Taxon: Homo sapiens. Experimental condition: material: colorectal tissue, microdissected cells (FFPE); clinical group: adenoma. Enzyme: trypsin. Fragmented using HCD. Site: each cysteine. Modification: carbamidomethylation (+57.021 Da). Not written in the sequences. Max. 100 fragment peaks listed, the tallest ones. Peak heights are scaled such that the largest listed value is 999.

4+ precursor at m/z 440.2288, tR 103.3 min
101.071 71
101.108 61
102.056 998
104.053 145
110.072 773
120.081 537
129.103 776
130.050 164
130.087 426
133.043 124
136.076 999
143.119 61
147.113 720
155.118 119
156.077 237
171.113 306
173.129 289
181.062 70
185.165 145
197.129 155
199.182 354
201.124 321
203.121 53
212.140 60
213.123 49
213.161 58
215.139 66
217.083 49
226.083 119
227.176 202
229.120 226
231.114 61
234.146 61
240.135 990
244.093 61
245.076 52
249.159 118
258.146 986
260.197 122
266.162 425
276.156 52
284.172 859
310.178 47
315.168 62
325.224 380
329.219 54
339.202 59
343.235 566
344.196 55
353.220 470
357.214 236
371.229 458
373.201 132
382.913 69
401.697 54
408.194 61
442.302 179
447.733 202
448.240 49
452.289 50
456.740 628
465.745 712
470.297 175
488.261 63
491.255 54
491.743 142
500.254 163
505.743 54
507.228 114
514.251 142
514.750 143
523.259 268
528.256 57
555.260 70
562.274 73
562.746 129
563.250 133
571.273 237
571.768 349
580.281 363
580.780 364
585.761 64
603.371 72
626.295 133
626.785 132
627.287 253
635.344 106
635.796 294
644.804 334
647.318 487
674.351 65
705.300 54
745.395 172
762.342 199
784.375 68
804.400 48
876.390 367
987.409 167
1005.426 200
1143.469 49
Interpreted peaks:
ion	m/z
y1 +K	147.11
y2 +H	284.17
y7++	465.75
y8++ +N(+0.98)	523.26
y9++ +N	580.28
y10++ +E	644.80
b2 +LG	171.11
b3 +S	258.15
b4 +L	371.23
b5 +V	470.30
y1-H2O	129.10
y1-NH3	130.09
y2-H2O	266.16
y4-H2O	528.26
y7-H2O++	456.74
y8-H2O++	514.25
y8-NH3++	514.75
y9-H2O++	571.27
y9-NH3++	571.77
y10-H2O++	635.80
b3-H2O	240.14
b4-H2O	353.22
b5-H2O	452.29
a2	143.12
a4	343.24
a5	442.30
internal-SL-CO	173.13
internal-LV-CO	185.17
internal-SL	201.12
internal-LV	213.16
internal-N(+0.98)E-CO	217.08
internal-EN-H2O	226.08
internal-VE	229.12
internal-EN	244.09
internal-N(+0.98)E	245.08
internal-GSLV	357.21
imm(K)	101.11
imm(E)	102.06
imm(H)	110.07
imm(F)	120.08
y9++ isotope	580.78
Peptide call: LGSLVENN(+0.98)ERVFDHK (prob. 0.98)
Mods: deamidation on N8
Molecular formula: C76H120N22O26
Calculated mass: 1756.8744 Da
Precursor mass error: +6.6 ppm
Measured neutral mass: 1756.886 Da